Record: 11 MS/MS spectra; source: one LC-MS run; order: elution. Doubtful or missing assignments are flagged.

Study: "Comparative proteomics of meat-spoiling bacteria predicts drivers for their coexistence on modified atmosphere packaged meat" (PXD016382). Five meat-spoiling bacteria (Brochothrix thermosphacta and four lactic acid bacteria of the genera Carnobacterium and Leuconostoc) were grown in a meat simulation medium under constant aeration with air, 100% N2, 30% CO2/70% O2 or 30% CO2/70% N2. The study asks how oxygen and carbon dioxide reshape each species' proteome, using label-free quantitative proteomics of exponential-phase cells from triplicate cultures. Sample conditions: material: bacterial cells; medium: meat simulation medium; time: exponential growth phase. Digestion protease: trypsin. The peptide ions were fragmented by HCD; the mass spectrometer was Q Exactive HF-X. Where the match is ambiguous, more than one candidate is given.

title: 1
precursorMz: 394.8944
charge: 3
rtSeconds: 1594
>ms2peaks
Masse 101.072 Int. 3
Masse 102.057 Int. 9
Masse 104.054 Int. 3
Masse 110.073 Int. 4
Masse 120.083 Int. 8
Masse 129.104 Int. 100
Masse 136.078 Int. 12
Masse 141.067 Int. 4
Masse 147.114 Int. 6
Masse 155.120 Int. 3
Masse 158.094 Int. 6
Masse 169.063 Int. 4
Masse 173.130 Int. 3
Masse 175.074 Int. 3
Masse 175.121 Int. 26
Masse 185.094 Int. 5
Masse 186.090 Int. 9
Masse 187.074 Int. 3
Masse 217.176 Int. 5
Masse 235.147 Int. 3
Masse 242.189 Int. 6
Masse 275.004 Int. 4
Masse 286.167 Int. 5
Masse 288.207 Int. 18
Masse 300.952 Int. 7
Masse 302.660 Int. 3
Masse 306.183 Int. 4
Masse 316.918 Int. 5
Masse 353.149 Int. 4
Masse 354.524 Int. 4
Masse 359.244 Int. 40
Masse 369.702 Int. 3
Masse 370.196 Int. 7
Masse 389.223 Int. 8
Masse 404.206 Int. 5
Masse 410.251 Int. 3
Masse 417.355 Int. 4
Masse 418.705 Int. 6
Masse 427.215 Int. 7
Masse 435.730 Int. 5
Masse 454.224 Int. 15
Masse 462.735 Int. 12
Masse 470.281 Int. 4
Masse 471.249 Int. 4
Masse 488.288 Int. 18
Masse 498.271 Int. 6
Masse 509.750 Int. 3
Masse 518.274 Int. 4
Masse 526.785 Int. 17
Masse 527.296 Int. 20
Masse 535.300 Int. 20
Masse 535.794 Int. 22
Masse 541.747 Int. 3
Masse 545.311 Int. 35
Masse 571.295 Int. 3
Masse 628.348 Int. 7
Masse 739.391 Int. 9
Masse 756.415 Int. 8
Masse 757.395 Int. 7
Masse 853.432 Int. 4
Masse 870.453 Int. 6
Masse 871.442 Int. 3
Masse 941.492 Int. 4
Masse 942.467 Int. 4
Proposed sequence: LKANQT[Dehydrated]GEALR
Reliability: fairly confident, 90%
Order not fixed by the main ion series: none
Peak annotations: 101.072 = immonium Q, 102.057 = immonium E, 141.067 = int T[Dehydrated]G, 158.094 = y1-NH3, 169.063 = int GE-H2O, 175.121 = y1, 186.090 = int AN, 187.074 = int GE, 242.189 = b2, 288.207 = y2, 359.244 = y3, 369.702 = y7-H2O 2+, 370.196 = y7-NH3 2+, 389.223 = parent-NH3 3+, 404.206 = b8-NH3 2+, 427.215 = y8-NH3 2+, 435.730 = y8 2+, 462.735 = y9-NH3 2+, 470.281 = y4-H2O, 471.249 = y9 2+, 488.288 = y4, 526.785 = y10-NH3 2+, 527.296 = y5-H2O, 535.300 = y10 2+, 545.311 = y5, 628.348 = y6, 756.415 = y7, 853.432 = y8-NH3, 870.453 = y8, 941.492 = y9

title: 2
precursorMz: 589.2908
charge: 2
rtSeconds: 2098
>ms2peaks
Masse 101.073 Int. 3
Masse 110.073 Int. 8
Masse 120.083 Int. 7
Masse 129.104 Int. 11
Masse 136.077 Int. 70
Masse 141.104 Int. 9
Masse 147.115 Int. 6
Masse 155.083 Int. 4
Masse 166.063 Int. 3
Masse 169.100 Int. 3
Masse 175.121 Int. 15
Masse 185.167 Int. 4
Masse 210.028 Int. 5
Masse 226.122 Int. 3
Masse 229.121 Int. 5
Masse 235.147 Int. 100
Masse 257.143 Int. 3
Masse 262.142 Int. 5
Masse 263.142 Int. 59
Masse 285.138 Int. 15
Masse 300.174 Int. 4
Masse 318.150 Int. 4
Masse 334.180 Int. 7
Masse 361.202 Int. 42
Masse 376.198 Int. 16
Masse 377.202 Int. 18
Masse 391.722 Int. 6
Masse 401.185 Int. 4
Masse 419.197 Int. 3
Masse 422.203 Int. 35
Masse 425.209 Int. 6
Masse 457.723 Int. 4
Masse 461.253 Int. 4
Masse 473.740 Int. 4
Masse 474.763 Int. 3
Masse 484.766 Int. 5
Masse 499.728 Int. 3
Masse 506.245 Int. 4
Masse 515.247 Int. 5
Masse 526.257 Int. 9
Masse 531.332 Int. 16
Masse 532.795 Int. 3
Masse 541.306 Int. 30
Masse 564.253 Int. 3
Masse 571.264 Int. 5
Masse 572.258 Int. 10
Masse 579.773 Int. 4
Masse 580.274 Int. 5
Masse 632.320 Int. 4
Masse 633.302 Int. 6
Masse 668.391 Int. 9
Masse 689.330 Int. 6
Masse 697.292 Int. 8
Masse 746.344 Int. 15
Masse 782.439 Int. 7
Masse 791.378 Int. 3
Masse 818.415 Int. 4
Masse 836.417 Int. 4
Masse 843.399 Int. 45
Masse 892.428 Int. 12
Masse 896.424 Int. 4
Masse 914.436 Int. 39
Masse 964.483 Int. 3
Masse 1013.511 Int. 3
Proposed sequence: YVAPGYTYDK isolated at M+1
Reliability: confident, 99%
Order not fixed by the main ion series: G5-Y6
Peak annotations: 129.104 = y1-H2O, 136.077 = immonium Y, 141.104 = int AP-CO, 147.115 = y1, 155.083 = int PG, 169.100 = int AP, 226.122 = int APG, 235.147 = a2, 262.142 = y2, 263.142 = b2, 318.150 = int PGY, 334.180 = b3, 419.197 = int PGYT, 422.203 = y7 2+, 425.209 = y3, 457.723 = y8 2+, 526.257 = y4, 580.274 = parent-NH3 2+, 697.292 = int PGYTYD, 746.344 = y6, 843.399 = y7, 896.424 = y8-H2O, 914.436 = y8, 1013.511 = y9

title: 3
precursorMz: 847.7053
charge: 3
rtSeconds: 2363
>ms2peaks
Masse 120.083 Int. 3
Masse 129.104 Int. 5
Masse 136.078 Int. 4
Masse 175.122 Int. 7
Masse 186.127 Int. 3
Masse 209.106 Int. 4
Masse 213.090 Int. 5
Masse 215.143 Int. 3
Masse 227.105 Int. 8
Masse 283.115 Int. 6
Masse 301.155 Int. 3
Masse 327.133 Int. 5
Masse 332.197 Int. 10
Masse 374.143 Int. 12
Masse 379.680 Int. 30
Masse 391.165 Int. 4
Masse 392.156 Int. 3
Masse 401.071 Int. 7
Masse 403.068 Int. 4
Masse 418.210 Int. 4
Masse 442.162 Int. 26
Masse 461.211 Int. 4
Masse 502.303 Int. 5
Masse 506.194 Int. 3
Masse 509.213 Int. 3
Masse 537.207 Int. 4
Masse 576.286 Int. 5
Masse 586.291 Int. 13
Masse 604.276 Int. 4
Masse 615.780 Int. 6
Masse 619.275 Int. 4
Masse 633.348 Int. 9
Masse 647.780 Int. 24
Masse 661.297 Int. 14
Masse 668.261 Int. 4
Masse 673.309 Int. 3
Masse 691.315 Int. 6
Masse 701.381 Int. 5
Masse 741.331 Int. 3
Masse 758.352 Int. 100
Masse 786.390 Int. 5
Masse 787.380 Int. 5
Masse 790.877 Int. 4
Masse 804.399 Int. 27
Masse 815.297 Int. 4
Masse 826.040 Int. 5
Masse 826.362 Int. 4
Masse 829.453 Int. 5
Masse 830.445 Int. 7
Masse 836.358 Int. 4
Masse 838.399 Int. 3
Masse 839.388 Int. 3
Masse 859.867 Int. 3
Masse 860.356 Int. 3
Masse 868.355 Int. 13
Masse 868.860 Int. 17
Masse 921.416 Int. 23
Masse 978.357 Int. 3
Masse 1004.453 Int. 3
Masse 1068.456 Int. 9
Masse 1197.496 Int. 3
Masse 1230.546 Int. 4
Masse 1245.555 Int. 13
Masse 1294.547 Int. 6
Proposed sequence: GKDFQDLPDNDPEM[Oxidation]YPGGENER isolated at M+2
Reliability: confident, 99%
Order not fixed by the main ion series: G1-K2, F4-Q5, P8-D11, G18-E19, N20-E21
Peak annotations: 120.083 = immonium F, 136.078 = immonium Y, 175.122 = y1, 186.127 = b2, 213.090 = int PD, 227.105 = int PE, 301.155 = b3, 327.133 = int PDN, 374.143 = int PEM[Oxidation], 379.680 = y7 2+, 391.165 = int DFQ, 418.210 = y3, 442.162 = int PDND, 461.211 = y8 2+, 506.194 = int DFQD, 537.207 = int PEM[Oxidation]Y, 576.286 = b5, 604.276 = y5, 615.780 = y11-CH4SO 2+, 647.780 = y11 2+, 661.297 = y6, 668.261 = int PDNDPE, 673.309 = b6-H2O, 691.315 = b6, 741.331 = y7-NH3, 758.352 = y7, 786.390 = b7-H2O, 787.380 = b7-NH3, 804.399 = b7, 836.358 = y15-CH4SO 2+, 868.355 = y15 2+, 868.860 = y15 2+ 13C, 921.416 = y8, 1004.453 = y9-CH4SO, 1068.456 = y9, 1197.496 = y10, 1230.546 = y11-CH4SO, 1245.555 = b11, 1294.547 = y11

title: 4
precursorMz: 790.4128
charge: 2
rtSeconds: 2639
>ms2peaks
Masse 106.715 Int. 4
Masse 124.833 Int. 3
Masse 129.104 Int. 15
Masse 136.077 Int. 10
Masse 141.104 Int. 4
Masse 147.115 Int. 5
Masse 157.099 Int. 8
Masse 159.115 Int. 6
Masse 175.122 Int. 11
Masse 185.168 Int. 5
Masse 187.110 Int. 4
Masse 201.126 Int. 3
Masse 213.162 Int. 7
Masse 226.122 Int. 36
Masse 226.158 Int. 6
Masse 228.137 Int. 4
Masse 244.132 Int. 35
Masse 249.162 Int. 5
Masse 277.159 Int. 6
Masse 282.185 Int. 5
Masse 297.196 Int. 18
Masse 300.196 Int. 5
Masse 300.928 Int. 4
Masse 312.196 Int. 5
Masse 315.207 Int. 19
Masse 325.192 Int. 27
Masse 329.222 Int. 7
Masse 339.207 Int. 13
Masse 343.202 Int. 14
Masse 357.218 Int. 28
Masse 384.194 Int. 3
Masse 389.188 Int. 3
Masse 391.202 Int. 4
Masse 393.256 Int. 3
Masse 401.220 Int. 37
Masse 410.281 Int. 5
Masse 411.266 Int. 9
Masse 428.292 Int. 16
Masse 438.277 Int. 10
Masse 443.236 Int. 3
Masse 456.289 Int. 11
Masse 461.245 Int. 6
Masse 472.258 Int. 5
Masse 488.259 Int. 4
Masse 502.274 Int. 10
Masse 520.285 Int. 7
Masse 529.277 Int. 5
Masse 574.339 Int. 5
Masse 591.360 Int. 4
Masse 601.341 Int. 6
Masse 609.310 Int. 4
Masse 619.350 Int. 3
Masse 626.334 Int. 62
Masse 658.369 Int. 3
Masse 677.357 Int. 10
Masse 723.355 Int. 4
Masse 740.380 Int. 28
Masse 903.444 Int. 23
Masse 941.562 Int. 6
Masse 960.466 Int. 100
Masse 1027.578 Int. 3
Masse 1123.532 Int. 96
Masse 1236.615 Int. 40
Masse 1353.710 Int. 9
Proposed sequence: VGSVLYGYNPGAPER isolated at M+1
Reliability: confident, 99%
Order not fixed by the main ion series: V1-G2, P13-E14
Peak annotations: 129.104 = a2, 136.077 = immonium Y, 157.099 = b2, 159.115 = int SV-CO, 175.122 = y1, 185.168 = int VL-CO, 187.110 = int SV, 213.162 = int VL, 226.122 = b3-H2O, 244.132 = b3, 249.162 = int LY-CO, 277.159 = int LY, 282.185 = int SVL-H2O, 300.196 = int SVL, 315.207 = a4, 325.192 = b4-H2O, 343.202 = b4, 357.218 = int GSVL, 384.194 = y3-NH3, 401.220 = y3, 428.292 = a5, 438.277 = b5-H2O, 456.289 = b5, 472.258 = y4, 529.277 = y5, 591.360 = a6, 601.341 = b6-H2O, 609.310 = y6-NH3, 619.350 = b6, 626.334 = y6, 658.369 = b7-H2O, 723.355 = y7-NH3, 740.380 = y7, 903.444 = y8, 960.466 = y9, 1123.532 = y10, 1236.615 = y11

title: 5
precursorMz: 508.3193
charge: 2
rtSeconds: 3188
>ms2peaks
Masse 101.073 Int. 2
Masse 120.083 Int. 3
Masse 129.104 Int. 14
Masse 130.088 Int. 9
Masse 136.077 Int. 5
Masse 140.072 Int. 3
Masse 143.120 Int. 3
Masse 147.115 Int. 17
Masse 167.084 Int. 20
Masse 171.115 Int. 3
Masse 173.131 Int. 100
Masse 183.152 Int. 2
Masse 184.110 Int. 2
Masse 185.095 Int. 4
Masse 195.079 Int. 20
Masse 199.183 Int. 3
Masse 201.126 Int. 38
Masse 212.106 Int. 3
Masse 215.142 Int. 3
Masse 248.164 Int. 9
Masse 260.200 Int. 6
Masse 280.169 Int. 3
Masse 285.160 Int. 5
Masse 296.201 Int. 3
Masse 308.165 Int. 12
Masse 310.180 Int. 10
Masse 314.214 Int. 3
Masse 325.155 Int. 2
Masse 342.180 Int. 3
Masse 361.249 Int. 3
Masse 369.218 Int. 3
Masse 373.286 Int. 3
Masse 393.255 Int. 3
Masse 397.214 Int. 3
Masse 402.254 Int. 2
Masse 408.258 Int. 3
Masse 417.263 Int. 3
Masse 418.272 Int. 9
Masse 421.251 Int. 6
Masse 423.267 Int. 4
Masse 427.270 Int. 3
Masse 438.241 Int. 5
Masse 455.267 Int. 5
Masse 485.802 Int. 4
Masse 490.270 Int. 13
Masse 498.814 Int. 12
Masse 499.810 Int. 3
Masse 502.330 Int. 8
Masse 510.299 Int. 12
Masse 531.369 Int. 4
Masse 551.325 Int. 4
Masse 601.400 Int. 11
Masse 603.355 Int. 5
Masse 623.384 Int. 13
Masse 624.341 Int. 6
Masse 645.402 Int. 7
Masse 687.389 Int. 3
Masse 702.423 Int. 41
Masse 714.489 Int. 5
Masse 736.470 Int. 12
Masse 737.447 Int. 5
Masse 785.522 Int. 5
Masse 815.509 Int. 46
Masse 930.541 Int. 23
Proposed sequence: not identified

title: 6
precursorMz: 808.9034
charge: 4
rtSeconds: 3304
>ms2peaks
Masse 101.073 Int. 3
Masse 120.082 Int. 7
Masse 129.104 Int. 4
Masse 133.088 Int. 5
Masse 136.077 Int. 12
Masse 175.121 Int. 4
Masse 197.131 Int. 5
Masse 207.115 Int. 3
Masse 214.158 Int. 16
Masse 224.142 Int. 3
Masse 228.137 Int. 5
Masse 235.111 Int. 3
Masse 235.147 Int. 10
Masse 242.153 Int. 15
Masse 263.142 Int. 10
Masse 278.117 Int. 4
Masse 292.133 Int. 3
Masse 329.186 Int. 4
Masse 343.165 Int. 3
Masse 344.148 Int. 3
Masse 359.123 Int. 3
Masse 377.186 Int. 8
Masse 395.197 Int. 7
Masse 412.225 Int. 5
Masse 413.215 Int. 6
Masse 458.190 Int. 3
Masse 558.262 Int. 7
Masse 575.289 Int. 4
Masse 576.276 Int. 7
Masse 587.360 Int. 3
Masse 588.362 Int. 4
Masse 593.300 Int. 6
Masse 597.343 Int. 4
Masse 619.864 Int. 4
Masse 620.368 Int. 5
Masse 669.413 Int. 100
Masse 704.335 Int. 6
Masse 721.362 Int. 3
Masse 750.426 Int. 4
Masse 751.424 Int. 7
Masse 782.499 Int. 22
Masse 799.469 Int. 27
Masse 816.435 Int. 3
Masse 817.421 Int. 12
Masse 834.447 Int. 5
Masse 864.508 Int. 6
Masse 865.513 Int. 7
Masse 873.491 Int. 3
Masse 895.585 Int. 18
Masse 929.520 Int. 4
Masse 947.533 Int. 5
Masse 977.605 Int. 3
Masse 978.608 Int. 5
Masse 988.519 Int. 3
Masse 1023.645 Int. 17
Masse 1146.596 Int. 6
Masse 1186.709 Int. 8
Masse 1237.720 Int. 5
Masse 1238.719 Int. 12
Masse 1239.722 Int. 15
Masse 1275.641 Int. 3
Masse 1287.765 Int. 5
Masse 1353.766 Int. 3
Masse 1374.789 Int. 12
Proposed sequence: INDEVLFDKYAGQEVSFEGTDYLALHEK isolated at M+2
Reliability: leaning, 80%
Not ruled out: INDEVLFDKYAGQ[Deamidated]EVSFEGTDYLALHEK isolated at M+1 [doubtful, 10%]
Protein: Co-chaperonin GroES (groES, A0A9Q3SU41)
Peak annotations, assuming the first: 101.073 = immonium Q, 120.082 = immonium F, 129.104 = y1-H2O, 136.077 = immonium Y, 207.115 = y3 2+, 228.137 = b2, 343.165 = b3, 413.215 = y3, 597.343 = y5, 873.491 = y7, 988.519 = y8, 1146.596 = y10, 1275.641 = y11

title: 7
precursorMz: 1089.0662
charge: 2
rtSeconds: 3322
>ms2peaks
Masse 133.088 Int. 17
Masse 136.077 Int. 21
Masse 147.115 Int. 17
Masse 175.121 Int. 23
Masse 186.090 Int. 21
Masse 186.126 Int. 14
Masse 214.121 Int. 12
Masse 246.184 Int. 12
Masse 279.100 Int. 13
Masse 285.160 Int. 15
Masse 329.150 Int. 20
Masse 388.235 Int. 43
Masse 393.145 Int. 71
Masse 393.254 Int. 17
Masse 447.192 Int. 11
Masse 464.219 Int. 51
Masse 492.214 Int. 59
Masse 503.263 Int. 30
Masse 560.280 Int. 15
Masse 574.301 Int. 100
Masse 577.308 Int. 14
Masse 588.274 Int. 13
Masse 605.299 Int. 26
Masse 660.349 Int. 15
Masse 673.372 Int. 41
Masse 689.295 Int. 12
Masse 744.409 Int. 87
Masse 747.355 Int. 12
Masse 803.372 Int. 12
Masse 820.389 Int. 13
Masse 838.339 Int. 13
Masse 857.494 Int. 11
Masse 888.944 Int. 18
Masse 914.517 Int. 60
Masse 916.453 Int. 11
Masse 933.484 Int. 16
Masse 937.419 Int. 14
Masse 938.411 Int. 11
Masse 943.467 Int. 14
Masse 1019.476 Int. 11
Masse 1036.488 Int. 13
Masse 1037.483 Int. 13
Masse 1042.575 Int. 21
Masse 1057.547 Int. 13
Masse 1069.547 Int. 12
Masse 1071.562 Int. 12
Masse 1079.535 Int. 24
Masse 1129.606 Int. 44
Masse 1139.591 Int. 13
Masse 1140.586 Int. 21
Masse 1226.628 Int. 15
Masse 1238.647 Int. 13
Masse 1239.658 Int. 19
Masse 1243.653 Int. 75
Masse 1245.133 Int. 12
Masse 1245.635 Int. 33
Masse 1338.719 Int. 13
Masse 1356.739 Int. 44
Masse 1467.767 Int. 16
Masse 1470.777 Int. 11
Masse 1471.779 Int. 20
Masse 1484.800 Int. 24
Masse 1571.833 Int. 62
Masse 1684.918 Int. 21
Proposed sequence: YDNVLSQLNSQGIAVADNVR isolated at M+1
Reliability: confident, 99%
Order not fixed by the main ion series: Y1-D2, N18-V19
Peak annotations: 136.077 = immonium Y, 175.121 = y1, 186.090 = int QG, 186.126 = int NV-CO, 214.121 = int NV, 279.100 = b2, 329.150 = int DNV, 388.235 = y3, 393.145 = b3, 464.219 = a4, 492.214 = b4, 503.263 = y4, 574.301 = y5, 577.308 = a5, 588.274 = b5-NH3, 605.299 = b5, 673.372 = y6, 744.409 = y7, 803.372 = b7-NH3, 820.389 = b7, 857.494 = y8, 914.517 = y9, 916.453 = b8-NH3, 933.484 = b8, 1042.575 = y10, 1129.606 = y11, 1226.628 = y12-NH3, 1243.653 = y12, 1338.719 = y13-H2O, 1356.739 = y13, 1467.767 = y14-NH3, 1484.800 = y14, 1571.833 = y15, 1684.918 = y16

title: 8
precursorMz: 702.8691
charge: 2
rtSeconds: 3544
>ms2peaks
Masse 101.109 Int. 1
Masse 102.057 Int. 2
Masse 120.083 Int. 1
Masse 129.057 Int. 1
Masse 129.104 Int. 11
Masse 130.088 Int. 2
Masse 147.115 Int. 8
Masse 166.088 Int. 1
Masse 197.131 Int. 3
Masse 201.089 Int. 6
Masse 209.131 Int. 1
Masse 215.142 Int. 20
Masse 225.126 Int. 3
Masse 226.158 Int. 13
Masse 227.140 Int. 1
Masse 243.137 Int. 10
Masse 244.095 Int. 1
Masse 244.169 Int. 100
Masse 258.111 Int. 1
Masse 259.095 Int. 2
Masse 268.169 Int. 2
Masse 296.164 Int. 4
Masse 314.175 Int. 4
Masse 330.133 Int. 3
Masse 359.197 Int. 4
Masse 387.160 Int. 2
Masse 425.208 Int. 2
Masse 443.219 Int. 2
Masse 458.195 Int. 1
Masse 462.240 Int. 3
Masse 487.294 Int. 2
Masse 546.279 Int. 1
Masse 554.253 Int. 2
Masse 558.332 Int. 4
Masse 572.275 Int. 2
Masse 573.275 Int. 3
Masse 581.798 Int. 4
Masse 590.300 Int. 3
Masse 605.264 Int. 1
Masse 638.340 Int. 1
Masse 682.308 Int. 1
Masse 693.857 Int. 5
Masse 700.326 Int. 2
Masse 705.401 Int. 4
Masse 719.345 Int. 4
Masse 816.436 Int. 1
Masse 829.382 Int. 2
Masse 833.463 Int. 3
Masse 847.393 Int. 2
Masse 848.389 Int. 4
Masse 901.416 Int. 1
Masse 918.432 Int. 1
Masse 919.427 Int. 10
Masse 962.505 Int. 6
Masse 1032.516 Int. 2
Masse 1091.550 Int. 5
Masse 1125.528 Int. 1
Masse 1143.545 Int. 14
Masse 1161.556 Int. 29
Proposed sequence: ELAEEQFAKDPK
Reliability: fairly confident, 90%
Protein: Decarboxylating 6-phosphogluconate dehydrogenase (gnd, A0AB35G114) | Peptide ends: one end was not made by the enzyme | Order not fixed by the main ion series: none
Peak annotations: 101.109 = immonium K, 102.057 = a1, 120.083 = immonium F, 129.104 = y1-H2O, 130.088 = y1-NH3, 147.115 = y1, 201.089 = int AE, 215.142 = a2, 225.126 = b2-H2O, 226.158 = y2-H2O, 227.140 = y2-NH3, 243.137 = b2, 244.169 = y2, 258.111 = int EQ, 259.095 = int EE, 296.164 = b3-H2O, 314.175 = b3, 330.133 = int AEE, 359.197 = y3, 425.208 = b4-H2O, 443.219 = b4, 458.195 = int AEEQ, 462.240 = int FAKD, 487.294 = y4, 546.279 = y9 2+, 554.253 = b5-H2O, 558.332 = y5, 572.275 = b10-H2O 2+, 581.798 = y10 2+, 638.340 = y11 2+, 682.308 = b6-H2O, 693.857 = parent-H2O 2+, 700.326 = b6, 705.401 = y6, 816.436 = y7-NH3, 829.382 = b7-H2O, 833.463 = y7, 847.393 = b7, 918.432 = b8, 962.505 = y8, 1091.550 = y9, 1143.545 = b10-H2O, 1161.556 = b10

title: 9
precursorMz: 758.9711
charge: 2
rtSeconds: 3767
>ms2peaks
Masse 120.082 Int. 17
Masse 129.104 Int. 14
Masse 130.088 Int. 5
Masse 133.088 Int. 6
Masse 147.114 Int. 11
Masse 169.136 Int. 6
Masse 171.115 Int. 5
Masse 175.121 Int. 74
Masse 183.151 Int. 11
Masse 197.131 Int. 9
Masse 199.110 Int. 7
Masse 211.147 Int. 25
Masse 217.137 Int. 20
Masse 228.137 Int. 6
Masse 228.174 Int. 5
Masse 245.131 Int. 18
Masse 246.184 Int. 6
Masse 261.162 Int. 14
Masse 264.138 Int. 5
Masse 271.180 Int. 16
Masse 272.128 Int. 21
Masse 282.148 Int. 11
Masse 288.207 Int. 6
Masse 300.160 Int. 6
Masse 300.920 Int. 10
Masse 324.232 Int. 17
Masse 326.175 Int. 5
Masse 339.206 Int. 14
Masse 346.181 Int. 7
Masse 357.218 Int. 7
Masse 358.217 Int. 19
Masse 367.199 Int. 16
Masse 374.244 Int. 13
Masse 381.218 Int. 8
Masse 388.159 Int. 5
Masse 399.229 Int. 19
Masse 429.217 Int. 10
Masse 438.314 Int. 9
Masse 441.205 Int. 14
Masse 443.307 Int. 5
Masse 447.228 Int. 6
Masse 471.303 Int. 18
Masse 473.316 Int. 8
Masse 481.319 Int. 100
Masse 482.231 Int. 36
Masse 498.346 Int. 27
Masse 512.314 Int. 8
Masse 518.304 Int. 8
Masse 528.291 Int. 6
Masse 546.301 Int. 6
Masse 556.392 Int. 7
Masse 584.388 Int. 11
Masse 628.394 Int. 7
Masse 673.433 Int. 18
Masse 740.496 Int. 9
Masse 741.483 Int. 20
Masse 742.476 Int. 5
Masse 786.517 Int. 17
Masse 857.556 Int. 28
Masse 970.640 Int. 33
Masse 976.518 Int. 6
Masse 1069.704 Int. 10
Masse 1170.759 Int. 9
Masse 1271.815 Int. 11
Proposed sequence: FPTTVLALSLVQVK isolated at M+1
Reliability: confident, 99%
Order not fixed by the main ion series: F1-P2, S9-L10
Peak annotations: 120.082 = immonium F, 129.104 = y1-H2O, 130.088 = y1-NH3, 147.114 = y1, 217.137 = a2, 228.174 = y2-H2O, 245.131 = b2, 246.184 = y2, 282.148 = int PTT-H2O, 300.160 = int PTT, 346.181 = b3, 357.218 = y3-NH3, 374.244 = y3, 399.229 = int PTTV, 429.217 = b4-H2O, 447.228 = b4, 473.316 = y4, 512.314 = int PTTVL, 518.304 = a5, 528.291 = b5-H2O, 546.301 = b5, 673.433 = y6, 786.517 = y7, 857.556 = y8, 970.640 = y9, 1069.704 = y10, 1170.759 = y11, 1271.815 = y12

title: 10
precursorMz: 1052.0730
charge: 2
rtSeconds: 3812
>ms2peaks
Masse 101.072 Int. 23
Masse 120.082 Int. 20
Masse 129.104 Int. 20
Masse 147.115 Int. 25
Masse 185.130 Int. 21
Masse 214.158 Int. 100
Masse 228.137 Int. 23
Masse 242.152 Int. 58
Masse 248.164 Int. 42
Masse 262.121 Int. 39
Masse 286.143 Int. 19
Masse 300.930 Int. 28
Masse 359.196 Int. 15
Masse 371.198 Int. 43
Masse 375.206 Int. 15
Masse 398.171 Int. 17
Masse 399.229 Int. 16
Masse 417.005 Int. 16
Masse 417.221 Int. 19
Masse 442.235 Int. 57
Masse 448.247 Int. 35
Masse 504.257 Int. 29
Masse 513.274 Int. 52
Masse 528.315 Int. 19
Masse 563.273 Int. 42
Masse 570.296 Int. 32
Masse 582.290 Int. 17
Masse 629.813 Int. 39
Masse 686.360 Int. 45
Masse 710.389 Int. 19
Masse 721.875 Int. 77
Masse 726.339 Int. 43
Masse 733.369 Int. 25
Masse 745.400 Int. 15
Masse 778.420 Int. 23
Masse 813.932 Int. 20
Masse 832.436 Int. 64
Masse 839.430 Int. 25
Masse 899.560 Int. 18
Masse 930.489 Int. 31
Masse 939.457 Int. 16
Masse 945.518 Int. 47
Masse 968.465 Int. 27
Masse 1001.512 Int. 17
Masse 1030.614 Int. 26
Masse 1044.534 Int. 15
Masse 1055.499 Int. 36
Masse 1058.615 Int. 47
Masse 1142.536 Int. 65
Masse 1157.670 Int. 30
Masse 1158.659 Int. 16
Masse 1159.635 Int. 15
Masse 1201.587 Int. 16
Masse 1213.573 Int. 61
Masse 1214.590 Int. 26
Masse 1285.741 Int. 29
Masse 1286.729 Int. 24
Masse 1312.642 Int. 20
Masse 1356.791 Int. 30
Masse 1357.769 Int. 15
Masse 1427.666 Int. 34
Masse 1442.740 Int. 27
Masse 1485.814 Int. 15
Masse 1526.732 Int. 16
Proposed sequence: FNLNEQAQVIISQLSGGQR isolated at M+1
Reliability: fairly confident, 90%
Order not fixed by the main ion series: F1-N2, N4-A7, Q13-L14, G16-R19
Peak annotations: 101.072 = immonium Q, 120.082 = immonium F, 262.121 = b2, 375.206 = b3, 417.221 = y4, 504.257 = y5, 745.400 = y7, 832.436 = y8, 945.518 = y9, 1058.615 = y10, 1157.670 = y11, 1285.741 = y12

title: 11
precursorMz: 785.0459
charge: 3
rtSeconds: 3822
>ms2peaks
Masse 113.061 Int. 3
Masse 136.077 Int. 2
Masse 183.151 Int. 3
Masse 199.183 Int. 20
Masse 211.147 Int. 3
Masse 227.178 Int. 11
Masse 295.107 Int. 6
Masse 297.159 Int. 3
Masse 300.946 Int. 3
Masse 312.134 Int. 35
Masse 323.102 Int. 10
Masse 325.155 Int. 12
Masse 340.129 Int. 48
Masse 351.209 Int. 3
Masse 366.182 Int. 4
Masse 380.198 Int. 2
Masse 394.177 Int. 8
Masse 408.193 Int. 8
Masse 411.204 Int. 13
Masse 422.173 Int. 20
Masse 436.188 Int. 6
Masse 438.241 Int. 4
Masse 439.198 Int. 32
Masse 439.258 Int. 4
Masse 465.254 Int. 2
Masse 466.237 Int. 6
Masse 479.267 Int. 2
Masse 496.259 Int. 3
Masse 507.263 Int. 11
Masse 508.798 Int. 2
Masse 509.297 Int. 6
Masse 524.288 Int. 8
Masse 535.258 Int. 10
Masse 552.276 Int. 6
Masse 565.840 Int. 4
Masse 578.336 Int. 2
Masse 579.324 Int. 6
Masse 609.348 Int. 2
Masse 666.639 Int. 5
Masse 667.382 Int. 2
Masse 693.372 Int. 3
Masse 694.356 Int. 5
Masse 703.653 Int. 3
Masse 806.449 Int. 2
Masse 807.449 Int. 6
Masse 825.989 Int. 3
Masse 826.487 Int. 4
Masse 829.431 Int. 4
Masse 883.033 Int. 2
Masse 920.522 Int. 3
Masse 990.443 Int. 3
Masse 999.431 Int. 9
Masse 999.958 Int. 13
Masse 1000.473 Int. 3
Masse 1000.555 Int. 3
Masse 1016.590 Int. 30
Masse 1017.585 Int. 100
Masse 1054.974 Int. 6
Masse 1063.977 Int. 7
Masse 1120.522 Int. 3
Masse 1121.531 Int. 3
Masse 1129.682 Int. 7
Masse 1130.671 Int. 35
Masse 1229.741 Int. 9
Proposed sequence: IIEPLFESIAEEDGYLYTGR + a calcium ion in place of two protons (+37.947 Da) (site open)
Reliability: tentative, 40%
Not ruled out: none of these [tentative, 60%]
Peak annotations: 136.077 = immonium Y, 199.183 = a2, 227.178 = b2, 496.259 = y4, 609.348 = y5, 666.639 = y17 3+, 829.431 = y7, 990.443 = y17-H2O 2+, 1054.974 = y18-H2O 2+, 1063.977 = y18 2+, 1120.522 = y19 2+